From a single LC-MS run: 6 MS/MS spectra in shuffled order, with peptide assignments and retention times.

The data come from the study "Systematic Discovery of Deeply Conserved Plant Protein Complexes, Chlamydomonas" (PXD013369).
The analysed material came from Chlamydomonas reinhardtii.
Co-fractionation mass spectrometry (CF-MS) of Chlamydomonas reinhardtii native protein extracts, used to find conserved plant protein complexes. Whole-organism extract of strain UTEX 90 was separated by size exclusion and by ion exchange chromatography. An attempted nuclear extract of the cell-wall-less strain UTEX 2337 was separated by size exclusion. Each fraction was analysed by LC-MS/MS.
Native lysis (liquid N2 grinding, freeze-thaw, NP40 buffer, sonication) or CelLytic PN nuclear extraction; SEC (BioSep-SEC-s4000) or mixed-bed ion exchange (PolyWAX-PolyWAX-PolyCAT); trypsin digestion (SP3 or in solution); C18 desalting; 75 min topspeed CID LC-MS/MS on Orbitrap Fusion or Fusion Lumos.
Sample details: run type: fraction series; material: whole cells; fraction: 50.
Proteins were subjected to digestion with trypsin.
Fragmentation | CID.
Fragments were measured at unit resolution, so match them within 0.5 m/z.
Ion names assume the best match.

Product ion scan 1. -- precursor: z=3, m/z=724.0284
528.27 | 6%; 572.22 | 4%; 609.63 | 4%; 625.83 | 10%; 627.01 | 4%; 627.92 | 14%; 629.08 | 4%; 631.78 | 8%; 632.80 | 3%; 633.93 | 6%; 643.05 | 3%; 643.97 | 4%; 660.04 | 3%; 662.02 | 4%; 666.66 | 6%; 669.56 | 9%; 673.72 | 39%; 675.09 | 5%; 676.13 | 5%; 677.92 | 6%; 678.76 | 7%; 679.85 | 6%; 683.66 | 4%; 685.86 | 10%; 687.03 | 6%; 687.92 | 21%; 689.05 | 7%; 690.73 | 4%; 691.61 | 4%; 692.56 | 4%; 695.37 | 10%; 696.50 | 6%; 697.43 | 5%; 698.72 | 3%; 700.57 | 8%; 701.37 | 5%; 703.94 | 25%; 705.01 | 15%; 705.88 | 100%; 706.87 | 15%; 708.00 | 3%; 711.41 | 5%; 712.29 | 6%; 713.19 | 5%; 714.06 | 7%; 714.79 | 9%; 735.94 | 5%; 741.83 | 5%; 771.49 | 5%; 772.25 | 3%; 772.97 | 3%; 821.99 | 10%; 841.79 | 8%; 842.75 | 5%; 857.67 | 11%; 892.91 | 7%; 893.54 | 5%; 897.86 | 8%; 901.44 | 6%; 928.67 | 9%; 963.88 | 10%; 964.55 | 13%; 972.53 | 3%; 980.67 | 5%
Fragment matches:
mz,ion
901.44,y8+
972.53,y9+
821.99,y19++
857.67,y20++
928.67,y22++
963.88,y23++
685.86,y24+++
528.27,b6+
Call: DKAAAATAAGGGGGAAAEAEPEAKK
ID confidence: very high
RT: 16.2 min

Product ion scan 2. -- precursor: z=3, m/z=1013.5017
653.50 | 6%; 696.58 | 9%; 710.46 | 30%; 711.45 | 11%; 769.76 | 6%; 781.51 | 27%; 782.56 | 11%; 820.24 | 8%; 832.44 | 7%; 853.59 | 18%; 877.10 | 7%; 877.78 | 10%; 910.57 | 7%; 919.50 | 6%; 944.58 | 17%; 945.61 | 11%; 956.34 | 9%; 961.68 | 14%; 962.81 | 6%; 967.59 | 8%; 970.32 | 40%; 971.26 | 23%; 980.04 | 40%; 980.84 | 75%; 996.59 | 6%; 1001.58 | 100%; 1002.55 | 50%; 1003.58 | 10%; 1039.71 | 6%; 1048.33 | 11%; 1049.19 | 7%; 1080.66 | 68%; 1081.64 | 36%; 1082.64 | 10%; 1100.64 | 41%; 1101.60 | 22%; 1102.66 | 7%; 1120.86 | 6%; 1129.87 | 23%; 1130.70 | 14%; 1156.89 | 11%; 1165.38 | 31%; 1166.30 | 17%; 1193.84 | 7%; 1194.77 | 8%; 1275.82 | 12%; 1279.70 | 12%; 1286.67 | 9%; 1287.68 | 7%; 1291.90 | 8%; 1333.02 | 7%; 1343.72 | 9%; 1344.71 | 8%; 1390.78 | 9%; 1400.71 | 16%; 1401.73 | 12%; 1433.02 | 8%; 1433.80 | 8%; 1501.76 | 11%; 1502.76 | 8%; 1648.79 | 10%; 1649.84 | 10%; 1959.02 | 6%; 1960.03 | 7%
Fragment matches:
mz,ion
653.50,y5+
710.46,y6+
781.51,y7+
944.58,y8+
1001.58,y9+
1100.64,y10+
1286.67,y11+
1343.72,y12+
1400.71,y13+
1501.76,y14+
1648.79,y15+
1959.02,y18+
980.04,y18++
910.57,b8+
967.59,b9+
1080.66,b10+
1390.78,b13+
769.76,b14++
820.24,b15++
877.10,b17++
970.32,b18++
1048.33,b20++
1129.87,b21++
1165.38,b22++
1193.84,b23++
1333.02,b25++
1433.02,b27++
1120.86,b21-H2O++
1291.90,y25++ or b12+
711.45,y6+ isotope
782.56,y7+ isotope
945.61,y8+ isotope
1002.55,y9+ isotope
1081.64,b10+ isotope
1101.60,y10+ isotope
1287.68,y11+ isotope
1344.71,y12+ isotope
1401.73,y13+ isotope
1502.76,y14+ isotope
1649.84,y15+ isotope
1960.03,y18+ isotope
Call: NWRPAAVDGIPNVFTGGWVGYAGYDTVR
ID confidence: very high
RT: 56.4 min

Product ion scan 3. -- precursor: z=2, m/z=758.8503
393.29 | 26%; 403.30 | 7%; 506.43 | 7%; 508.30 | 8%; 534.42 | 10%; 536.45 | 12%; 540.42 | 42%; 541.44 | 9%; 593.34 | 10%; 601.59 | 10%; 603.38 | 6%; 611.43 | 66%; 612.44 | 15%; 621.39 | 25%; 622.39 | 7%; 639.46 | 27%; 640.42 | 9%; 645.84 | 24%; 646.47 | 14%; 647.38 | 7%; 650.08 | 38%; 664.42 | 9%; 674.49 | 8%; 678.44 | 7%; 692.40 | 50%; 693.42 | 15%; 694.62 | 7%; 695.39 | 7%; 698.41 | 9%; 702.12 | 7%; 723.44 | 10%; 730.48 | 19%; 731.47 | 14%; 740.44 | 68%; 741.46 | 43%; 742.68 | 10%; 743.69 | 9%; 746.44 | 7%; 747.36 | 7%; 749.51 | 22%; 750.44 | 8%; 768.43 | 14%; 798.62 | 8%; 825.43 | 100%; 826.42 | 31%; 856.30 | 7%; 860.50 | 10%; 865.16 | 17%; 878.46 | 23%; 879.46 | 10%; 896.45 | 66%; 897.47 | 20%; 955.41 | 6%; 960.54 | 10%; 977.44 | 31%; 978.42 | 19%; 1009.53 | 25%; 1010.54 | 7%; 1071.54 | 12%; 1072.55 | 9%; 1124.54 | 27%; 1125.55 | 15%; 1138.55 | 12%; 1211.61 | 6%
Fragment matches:
mz,ion
393.29,y3+
540.42,y4+
639.46,y5+
768.43,y6+
825.43,y7+
896.45,y8+
1009.53,y9+
1138.55,y10+
650.08,y11++
723.44,y12++
508.30,b4+
621.39,b5+
692.40,b6+
749.51,b7+
878.46,b8+
977.44,b9+
1124.54,b10+
1211.61,b11+
603.38,b5-H2O+
674.49,b6-H2O+
860.50,b8-H2O+
593.34,a5+
541.44,y4+ isotope
640.42,y5+ isotope
693.42,b6+ isotope
826.42,y7+ isotope
879.46,b8+ isotope
897.47,y8+ isotope
978.42,b9+ isotope
1010.54,y9+ isotope
1125.55,b10+ isotope
Call: AFC[+57.0215]ELAGEVFSMR
ID confidence: very high
RT: 53.6 min

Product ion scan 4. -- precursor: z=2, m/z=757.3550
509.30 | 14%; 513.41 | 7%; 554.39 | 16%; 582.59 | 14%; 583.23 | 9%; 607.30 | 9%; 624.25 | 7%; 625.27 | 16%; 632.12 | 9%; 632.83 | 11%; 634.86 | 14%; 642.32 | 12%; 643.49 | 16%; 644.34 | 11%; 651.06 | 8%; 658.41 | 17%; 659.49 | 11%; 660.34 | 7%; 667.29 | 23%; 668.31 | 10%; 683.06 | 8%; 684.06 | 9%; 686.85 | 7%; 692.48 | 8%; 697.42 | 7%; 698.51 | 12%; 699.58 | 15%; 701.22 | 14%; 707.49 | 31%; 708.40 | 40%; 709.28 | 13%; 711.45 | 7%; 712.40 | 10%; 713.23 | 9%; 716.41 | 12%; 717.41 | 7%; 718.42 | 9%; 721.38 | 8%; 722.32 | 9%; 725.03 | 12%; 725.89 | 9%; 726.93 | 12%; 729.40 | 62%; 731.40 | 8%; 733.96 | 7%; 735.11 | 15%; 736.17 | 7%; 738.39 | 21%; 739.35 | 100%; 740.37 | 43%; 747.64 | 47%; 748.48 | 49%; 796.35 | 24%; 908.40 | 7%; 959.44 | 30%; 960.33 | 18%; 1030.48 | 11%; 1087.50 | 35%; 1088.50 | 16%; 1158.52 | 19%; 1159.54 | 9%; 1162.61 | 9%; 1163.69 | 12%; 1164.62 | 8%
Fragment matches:
mz,ion
509.30,y4+
667.29,y6+
796.35,y7+
959.44,y8+
1030.48,y9+
1087.50,y10+
1158.52,y11+
718.42,b7+
748.48,precursor-H2O++
668.31,y6+ isotope
960.33,y8+ isotope
1088.50,y10+ isotope
1159.54,y11+ isotope
Call: LNQAGAYESAYGNR
ID confidence: very high
RT: 26.9 min

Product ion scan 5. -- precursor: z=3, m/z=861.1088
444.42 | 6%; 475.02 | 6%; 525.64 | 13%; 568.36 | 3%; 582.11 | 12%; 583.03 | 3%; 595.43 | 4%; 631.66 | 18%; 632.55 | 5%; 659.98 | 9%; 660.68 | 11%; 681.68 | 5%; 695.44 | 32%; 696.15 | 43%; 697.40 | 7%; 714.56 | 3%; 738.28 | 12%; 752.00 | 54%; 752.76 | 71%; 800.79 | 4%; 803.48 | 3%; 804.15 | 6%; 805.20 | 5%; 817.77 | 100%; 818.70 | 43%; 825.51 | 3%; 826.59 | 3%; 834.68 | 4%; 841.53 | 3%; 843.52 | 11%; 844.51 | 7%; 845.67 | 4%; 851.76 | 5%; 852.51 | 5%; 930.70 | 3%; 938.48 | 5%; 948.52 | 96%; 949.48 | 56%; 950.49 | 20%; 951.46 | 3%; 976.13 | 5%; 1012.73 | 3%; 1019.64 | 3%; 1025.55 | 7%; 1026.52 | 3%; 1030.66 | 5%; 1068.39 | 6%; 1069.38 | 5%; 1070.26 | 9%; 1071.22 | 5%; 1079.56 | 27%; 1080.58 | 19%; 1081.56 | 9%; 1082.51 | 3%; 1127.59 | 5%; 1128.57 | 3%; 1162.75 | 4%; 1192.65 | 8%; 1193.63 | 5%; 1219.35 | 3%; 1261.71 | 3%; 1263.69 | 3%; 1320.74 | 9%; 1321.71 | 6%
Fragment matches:
mz,ion
444.42,y4+
948.52,y8+
1079.56,y9+
1192.65,y10+
1263.69,y11+
1320.74,y12+
841.53,b8+
525.64,b10++
1162.75,b11+
582.11,b11++
1261.71,b12+
631.66,b12++
659.98,b13++
695.44,b14++
752.00,b15++
817.77,b16++
949.48,y8+ isotope
1080.58,y9+ isotope
1193.63,y10+ isotope
1321.71,y12+ isotope
Call: LVAYHEAGHALVGALMPEYDPVTK
ID confidence: very high
RT: 48.3 min

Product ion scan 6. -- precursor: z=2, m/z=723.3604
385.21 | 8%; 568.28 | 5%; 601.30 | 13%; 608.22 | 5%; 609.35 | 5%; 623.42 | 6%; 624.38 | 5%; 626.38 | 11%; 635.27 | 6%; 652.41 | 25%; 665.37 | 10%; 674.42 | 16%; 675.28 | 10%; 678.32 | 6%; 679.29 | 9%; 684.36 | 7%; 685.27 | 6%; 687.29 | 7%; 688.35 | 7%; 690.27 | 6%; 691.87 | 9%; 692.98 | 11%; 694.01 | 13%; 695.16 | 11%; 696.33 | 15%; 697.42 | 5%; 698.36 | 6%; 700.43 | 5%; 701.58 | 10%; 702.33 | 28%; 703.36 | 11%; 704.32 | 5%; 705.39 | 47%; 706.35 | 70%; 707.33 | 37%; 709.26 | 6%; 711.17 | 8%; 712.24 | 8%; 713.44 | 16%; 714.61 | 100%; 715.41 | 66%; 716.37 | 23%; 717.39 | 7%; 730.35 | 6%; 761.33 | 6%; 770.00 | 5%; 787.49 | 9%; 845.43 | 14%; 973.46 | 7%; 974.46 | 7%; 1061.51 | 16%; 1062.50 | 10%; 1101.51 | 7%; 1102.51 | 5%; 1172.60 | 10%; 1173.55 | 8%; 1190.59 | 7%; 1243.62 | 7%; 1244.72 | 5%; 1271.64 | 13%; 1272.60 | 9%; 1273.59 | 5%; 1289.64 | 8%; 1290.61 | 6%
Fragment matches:
mz,ion
716.37,y6+
845.43,y7+
1061.51,y9+
1190.59,y10+
1289.64,y11+
385.21,b3+
601.30,b5+
730.35,b6+
787.49,b7+
973.46,b8+
1101.51,b9+
1172.60,b10+
1271.64,b11+
698.36,y6-H2O+
712.24,b6-H2O+
702.33,a6+
1243.62,a11+
714.61,precursor-H2O++
717.39,y6+ isotope
1062.50,y9+ isotope
1102.51,b9+ isotope
1290.61,y11+ isotope
Call: RVESEEGWQAVR
ID confidence: very high
RT: 22.8 min